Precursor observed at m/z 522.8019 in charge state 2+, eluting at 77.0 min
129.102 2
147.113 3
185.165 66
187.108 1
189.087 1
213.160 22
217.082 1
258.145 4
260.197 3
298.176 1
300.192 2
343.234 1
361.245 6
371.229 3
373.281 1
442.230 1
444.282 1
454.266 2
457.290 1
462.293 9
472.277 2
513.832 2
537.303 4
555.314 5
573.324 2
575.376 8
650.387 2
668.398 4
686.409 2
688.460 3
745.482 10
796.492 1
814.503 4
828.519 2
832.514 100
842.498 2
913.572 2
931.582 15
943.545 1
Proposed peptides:
#1 TDDNLLLLK: strong
Monoisotopic mass: 1043.5863 Da; Explained intensity: 5%; Bonds covered: 5 of 8
Fragment assignments: y1-H2O at 129.102; y1 at 147.113; a2 at 189.087; b2 at 217.082; y2 at 260.197; y3 at 373.281; y8++ at 472.277; y7 at 828.519; y8 at 943.545
Likely also present: IVSGILTTLK [z=2] - b2 at 213.160; b3 at 300.192; y3 at 361.245; y4 at 462.293; y5 at 575.376; y6 at 688.460; y7 at 745.482; y8 at 832.514; y9 at 931.582

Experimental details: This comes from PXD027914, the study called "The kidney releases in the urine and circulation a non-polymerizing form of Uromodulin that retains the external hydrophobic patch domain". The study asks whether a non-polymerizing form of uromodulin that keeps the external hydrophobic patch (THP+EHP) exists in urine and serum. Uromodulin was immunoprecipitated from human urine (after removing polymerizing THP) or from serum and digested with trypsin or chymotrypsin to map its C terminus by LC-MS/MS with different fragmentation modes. Sample conditions: organism: Homo sapiens; method: Orbitrap Fusion Lumos, trypsin digest, EThcD. The enzyme used for digestion was trypsin. Fragmentation = HCD.